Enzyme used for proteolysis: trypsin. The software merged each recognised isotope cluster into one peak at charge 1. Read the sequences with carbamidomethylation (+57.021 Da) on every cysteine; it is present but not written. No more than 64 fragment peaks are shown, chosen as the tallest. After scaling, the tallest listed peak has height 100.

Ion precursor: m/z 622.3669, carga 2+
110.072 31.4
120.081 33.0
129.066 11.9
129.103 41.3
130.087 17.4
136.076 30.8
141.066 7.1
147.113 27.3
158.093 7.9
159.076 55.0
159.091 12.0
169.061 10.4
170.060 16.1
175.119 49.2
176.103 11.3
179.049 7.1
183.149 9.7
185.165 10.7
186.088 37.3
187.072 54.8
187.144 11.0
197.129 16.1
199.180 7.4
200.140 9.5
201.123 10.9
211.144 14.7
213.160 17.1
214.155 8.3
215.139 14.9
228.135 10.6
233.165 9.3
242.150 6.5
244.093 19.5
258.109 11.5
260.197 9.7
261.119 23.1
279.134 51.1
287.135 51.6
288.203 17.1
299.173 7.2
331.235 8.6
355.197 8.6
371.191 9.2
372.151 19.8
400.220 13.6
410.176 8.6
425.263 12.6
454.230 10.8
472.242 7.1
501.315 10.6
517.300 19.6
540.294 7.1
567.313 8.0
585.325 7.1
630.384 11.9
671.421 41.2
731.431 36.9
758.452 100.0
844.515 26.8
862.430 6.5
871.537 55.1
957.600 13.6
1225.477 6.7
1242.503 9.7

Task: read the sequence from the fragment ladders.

Given a precursor m/z of 622.3669 and a charge of 2+, the neutral mass equals 1242.719 Da.

y series, read from the C-terminus, starting from water plus a proton (19.018):
y1 147.113: +128.095 = K
y2 260.197: +113.084 = L/I
y3 331.235: +71.038 = A
y? 517.300: +186.065 = possibly W, or A + D, or E + G
y? 630.384: +113.084 = L/I
y? 731.431: +101.047 = T
y? 844.515: +113.084 = L/I
y? 957.600: +113.085 = L/I
The last y ion falls 286.13 short of MH+, which corresponds to a gap (residues unknown)

For the b series, read from the N-terminus and start from a proton (1.007):
b2 159.076: +158.069 = possibly A + S, or G + T
b3 287.135: +128.059 = Q
b4 400.220: +113.085 = L/I

Result: [gap 158.069]QLLTL[gap 186.065]ALK, incomplete where a mass is shown. I and L are not distinguished.

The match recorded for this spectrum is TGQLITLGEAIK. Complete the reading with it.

- TG: calculated 158.069, observed 158.069
- GE: calculated 186.064, observed 186.065
Peptide mass: 1242.718 Da (calculated).

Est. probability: 99%
Interpreted peaks:
mz,ion
129.10,y1-H2O
130.09,y1-NH3
141.07,b2-H2O
147.11,y1
159.08,b2
258.11,internal-GEA
260.20,y2
287.14,b3
299.17,internal-GQL
331.24,y3
371.19,internal-LGEA
400.22,b4
517.30,y5
630.38,y6
731.43,y7
844.52,y8
957.60,y9